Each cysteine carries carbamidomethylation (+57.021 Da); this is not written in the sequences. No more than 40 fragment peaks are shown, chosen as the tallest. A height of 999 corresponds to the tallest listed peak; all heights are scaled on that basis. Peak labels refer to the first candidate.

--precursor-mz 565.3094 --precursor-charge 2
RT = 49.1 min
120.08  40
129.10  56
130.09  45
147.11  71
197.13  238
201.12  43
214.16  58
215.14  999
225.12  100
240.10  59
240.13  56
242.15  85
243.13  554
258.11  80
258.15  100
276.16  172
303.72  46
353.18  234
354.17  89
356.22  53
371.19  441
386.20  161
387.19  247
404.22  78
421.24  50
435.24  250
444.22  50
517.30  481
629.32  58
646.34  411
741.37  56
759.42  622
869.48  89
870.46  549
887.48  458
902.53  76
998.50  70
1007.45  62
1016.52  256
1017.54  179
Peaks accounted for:
- 129.10: y1-18
- 130.09: y1-17
- 147.11: y1
- 214.16: int(QL-28)
- 215.14: a2
- 225.12: b2-18
- 240.10: int(EQ-18)
- 242.15: int(QL)
- 243.13: b2
- 258.11: int(EQ)
- 258.15: y2-18
- 276.16: y2
- 353.18: b3-18
- 354.17: b3-17
- 356.22: int(LEL)
- 371.19: b3
- 386.20: y3-18
- 387.19: y3-17
- 404.22: y3
- 435.24: y7-18^2+
- 517.30: y4
- 629.32: y5-17
- 646.34: y5
- 759.42: y6
- 869.48: y7-18
- 870.46: y7-17
- 887.48: y7
- 1016.52: y8
Candidate: LEQLELQEK (0.99)
Chemical formula: C49H84N12O18
Monoisotopic mass: 1128.6027 Da
Share of listed intensity explained: 88%
Cleavages seen: 8 of 8
Species: Homo sapiens
Neutral mass: 1128.604 Da
Order not shown by the fragments: none

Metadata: Species: Homo sapiens. Precursor fragmentation: HCD.